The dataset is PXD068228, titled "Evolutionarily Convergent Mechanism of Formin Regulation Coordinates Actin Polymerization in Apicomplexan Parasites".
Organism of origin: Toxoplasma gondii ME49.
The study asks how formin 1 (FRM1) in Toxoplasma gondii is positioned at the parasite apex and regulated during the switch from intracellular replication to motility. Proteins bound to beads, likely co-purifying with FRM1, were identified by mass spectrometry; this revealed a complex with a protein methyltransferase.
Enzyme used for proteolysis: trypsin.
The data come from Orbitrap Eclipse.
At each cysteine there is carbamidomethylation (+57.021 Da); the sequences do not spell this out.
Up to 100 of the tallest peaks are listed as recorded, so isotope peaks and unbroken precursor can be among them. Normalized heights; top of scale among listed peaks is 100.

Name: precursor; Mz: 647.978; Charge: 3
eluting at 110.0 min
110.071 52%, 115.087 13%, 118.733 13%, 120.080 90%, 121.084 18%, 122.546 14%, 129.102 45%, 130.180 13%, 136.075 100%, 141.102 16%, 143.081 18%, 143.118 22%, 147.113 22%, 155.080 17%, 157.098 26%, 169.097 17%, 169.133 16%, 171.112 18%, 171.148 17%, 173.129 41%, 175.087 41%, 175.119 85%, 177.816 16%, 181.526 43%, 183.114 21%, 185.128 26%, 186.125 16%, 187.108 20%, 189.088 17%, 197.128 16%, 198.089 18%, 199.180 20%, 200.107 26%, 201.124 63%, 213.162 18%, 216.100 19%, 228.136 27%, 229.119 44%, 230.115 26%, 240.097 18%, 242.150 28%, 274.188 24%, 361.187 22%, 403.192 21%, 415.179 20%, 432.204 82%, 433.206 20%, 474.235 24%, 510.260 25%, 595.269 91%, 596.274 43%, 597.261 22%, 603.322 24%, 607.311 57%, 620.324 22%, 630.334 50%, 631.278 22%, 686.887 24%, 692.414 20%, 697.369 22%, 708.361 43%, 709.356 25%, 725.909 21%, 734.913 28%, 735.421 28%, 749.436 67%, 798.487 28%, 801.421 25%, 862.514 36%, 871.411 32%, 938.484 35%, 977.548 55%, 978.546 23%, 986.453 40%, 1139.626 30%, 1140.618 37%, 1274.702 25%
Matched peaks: y1 (175.119) | y3 (432.204) | y4 (595.269) | y5 (708.361) | y6 (871.411) | y7 (986.453) | y3-NH3 (415.179) | b2-H2O (240.097) | b8-H2O (938.484) | a2 (230.115) | imm(Y) (136.075) | y3 13C (433.206) | y4 13C (596.274)
Putative peptide: EQLLQCALDYLYPCR
Certainty: 0.90
Calculated monoisotopic mass: 1940.9125 Da
Explained intensity: 26%
Cleavages seen: 6 of 14
Taxon: Toxoplasma gondii
Measured neutral mass: 1940.912 Da